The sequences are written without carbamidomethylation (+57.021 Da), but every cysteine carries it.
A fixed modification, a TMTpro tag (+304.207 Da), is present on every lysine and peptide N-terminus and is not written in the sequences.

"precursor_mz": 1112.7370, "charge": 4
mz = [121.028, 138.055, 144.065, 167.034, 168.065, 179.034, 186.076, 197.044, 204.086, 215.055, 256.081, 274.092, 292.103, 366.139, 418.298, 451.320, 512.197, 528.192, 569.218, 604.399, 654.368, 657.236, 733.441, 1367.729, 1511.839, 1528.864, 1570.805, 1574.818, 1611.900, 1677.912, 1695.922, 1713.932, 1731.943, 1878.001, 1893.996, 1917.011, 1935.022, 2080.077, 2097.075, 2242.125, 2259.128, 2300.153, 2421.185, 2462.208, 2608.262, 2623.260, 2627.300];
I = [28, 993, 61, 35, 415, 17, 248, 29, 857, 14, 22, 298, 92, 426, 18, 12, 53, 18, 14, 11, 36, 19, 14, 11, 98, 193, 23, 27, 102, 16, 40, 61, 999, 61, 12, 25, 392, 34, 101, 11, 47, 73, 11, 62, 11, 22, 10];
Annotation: oxonium HexNAc fragment = 138.055 | oxonium HexNAc fragment = 144.065 | oxonium HexNAc-2H2O = 168.065 | oxonium HexNAc-H2O = 186.076 | oxonium HexNAc = 204.086 | oxonium NeuAc-H2O = 274.092 | oxonium NeuAc = 292.103 | oxonium HexHexNAc = 366.139 | b1 = 418.298 | y1 = 451.320 | oxonium HexHexNAcFuc = 512.197 | oxonium Hex2HexNAc = 528.192 | b3 = 604.399 | oxonium HexHexNAcNeuAc = 657.236 | b4 = 733.441 | Y0 = 1528.864 | Y1 = 1731.943 | Y1+Fuc = 1878.001 | Y2 = 1935.022 | Y3 = 2097.075 | Y4 = 2259.128 | Y5 = 2421.185
Candidate: LSVECAN[Glycan:HexNAc6Hex6Fuc1NeuAc2]K - fairly high
Modified residues: an N-glycan of composition HexNAc6Hex6Fuc1NeuAc2 on N7; Elemental formula: C165[13C]14H297N21[15N]4O100S; Calculated mass: 4446.8995 Da; Mass error: +4.3 ppm; Intensity explained: 86%; Cleavages seen: 4 of 7; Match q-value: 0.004; Protein: Synaptophysin (Syp, P07825); Position in protein: 47-54; Residues whose order the peaks leave open: S2-V3, C5-N7

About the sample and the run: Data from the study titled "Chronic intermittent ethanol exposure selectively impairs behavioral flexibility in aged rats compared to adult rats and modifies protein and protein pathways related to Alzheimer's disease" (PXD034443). organism=Rattus norvegicus. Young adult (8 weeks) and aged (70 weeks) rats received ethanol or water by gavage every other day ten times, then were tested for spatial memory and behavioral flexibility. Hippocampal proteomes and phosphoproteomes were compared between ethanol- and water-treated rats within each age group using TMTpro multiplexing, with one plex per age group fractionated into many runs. Experimental condition: material: hippocampus; time: aged (70 weeks old at start); tmt mix: ethanol gavage and water gavage rats; fraction: 24. Proteins were subjected to digestion with trypsin. MS used: Q Exactive HF.